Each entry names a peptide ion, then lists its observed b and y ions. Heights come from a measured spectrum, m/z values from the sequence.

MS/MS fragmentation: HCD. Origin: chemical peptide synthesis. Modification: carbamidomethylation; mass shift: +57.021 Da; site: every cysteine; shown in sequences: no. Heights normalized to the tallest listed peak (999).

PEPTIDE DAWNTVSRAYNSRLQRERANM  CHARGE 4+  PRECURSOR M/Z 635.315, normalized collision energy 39
150.058: 117 (y1+), 187.071: 169 (b2+), 373.151: 52 (b3+)
487.194: 26 (b4+), 491.239: 91 (y4+), 501.244: 13 (b9++)
509.267: 26 (y8++), 588.292: 26 (b15+++), 617.983: 52 (y15+++)
620.282: 65 (y5+), 630.833: 26 (y10++), 651.006: 156 (y16+++)
683.340: 26 (b17+++), 684.689: 337 (y17+++), 722.703: 999 (y18+++)
735.374: 298 (b18+++), 761.363: 52 (b13++), 776.383: 39 (y6+)
784.729: 493 (y19+++), 808.409: 39 (y20+++), 959.985: 26 (b16++)

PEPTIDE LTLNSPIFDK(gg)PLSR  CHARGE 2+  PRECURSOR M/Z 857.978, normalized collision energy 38
175.119: 120 (y1+), 215.139: 270 (b2+), 262.151: 70 (y2+)
375.235: 30 (y3+), 442.266: 20 (b4+), 472.288: 460 (y4+)
488.764: 10 (y7++), 529.298: 30 (b5+), 593.833: 40 (y9++)
714.426: 999 (y5+), 829.453: 240 (y6+), 976.521: 470 (y7+)
1089.605: 150 (y8+), 1186.658: 759 (y9+), 1243.668: 20 (b10+)
1273.690: 190 (y10+), 1387.733: 160 (y11+), 1500.817: 20 (y12+)

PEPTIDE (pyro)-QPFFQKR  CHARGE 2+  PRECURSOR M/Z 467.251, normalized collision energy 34
175.119: 589 (y1+), 209.092: 669 (b2+), 289.674: 220 (y4++)
303.214: 569 (y2+), 356.160: 90 (b3+), 363.208: 240 (y5++)
411.735: 90 (y6++), 431.272: 999 (y3+), 503.229: 50 (b4+)
578.341: 919 (y4+), 725.409: 769 (y5+)

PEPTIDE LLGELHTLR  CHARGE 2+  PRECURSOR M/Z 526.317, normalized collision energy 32
175.119: 110 (y1+), 227.175: 170 (b2+), 263.658: 50 (y4++)
284.197: 50 (b3+), 288.203: 40 (y2+), 320.200: 80 (y5++)
384.722: 30 (y6++), 389.251: 110 (y3+), 413.239: 430 (b4+)
469.775: 420 (y8++), 526.310: 909 (y4+), 639.394: 220 (y5+)
663.382: 40 (b6+), 768.436: 70 (y6+), 825.458: 999 (y7+)
938.542: 120 (y8+)

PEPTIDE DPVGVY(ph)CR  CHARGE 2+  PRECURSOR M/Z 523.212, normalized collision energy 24
213.087: 140 (b2+), 312.155: 200 (b3+), 367.638: 20 (y5++)
369.177: 80 (b4+), 417.172: 160 (y6++), 465.699: 210 (y7++)
468.245: 60 (b5+), 578.179: 190 (y3+), 677.248: 120 (y4+)
711.275: 10 (b6+), 734.269: 999 (y5+)

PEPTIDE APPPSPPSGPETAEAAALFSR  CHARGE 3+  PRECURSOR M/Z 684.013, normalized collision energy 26
169.097: 180 (b2+), 175.119: 40 (y1+), 409.219: 699 (y3+)
450.235: 549 (b5+), 522.303: 799 (y4+), 593.341: 899 (y5+)
631.822: 70 (y12++), 664.378: 999 (y6+), 731.372: 130 (b8+)
735.415: 729 (y7+), 788.394: 210 (b9+), 800.902: 130 (y16++)
844.418: 70 (y17++), 864.457: 699 (y8+), 935.495: 100 (y9+)
941.471: 210 (y19++), 1014.489: 240 (b11+), 1036.542: 110 (y10+)
1115.537: 140 (b12+), 1186.574: 250 (b13+)

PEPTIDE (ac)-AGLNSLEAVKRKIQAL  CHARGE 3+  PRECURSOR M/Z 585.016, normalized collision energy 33
132.102: 20 (y1+), 171.076: 60 (b2+), 203.139: 10 (y2+)
284.160: 80 (b3+), 331.198: 40 (y3+), 478.324: 10 (y8++)
513.843: 60 (y9++), 572.377: 20 (y5+), 578.364: 120 (y10++)
634.906: 170 (y11++), 678.422: 360 (y12++), 728.478: 40 (y6+)
735.444: 999 (y13++), 791.986: 60 (y14++), 820.496: 330 (y15++)
856.573: 60 (y7+), 955.641: 40 (y8+), 1026.678: 70 (y9+)
1155.721: 50 (y10+), 1268.805: 10 (y11+)

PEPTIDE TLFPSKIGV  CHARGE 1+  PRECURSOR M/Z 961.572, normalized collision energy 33
215.139: 460 (b2+), 362.207: 140 (b3+), 416.287: 230 (y4+)
459.260: 90 (b4+), 503.319: 80 (y5+), 600.372: 999 (y6+)
674.387: 80 (b6+), 747.440: 250 (y7+), 787.471: 500 (b7+)
844.493: 80 (b8+)

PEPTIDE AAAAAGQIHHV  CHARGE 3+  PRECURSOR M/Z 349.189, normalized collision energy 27
118.086: 20 (y1+), 143.081: 999 (b2+), 214.119: 220 (b3+)
255.145: 370 (y2+), 285.156: 30 (b4+), 317.177: 30 (y5++)
345.688: 210 (y6++), 381.206: 300 (y7++), 392.204: 340 (y3+)
416.725: 160 (y8++), 452.243: 50 (y9++), 505.288: 190 (y4+)
633.347: 50 (y5+), 690.368: 460 (y6+), 761.405: 370 (y7+)
832.442: 110 (y8+)